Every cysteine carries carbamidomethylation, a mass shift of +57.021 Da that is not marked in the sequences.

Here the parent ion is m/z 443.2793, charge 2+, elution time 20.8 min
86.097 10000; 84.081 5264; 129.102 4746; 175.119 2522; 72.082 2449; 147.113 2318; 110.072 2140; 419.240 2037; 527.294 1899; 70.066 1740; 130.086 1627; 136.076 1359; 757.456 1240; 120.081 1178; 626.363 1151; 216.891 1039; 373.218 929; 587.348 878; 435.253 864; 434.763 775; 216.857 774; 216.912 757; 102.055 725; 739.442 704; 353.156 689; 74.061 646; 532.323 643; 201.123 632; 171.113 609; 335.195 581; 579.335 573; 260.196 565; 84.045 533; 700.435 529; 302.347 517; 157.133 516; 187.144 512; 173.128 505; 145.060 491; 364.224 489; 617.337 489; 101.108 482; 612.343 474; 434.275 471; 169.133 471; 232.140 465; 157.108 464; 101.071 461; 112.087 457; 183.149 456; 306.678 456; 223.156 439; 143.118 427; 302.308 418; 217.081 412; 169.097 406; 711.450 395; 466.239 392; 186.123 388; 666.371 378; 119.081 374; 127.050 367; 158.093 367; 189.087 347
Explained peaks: 147.113 y1 +K, 260.196 y2 +I, 700.435 y6, 757.456 y7 +G, 186.123 b2 +KG, 527.294 b5 +VNQ, 626.363 b6 +V, 739.442 b7 +I, 129.102 y1-H2O, 130.086 y1-NH3, 169.097 b2-NH3, 101.108 a1, 711.450 a7, 434.275 p-H2O++, 434.763 p-NH3++, 72.082 V immonium, 84.045 Q-NH3 immonium, 84.081 K-NH3 immonium, 86.097 L/I immonium, 101.071 Q immonium
Matches:
1. KGVNQVIK	moderate, 80%
2. KGITIPTR	very weak, 15%
More than one sequence is compatible with the scan.
Observed mass: 884.544 Da

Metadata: Material from Giardia duodenalis assemblage B was analysed. The peptides come from proteins digested with trypsin. The spectra come from Q Exactive HF, and fragmentation was by HCD.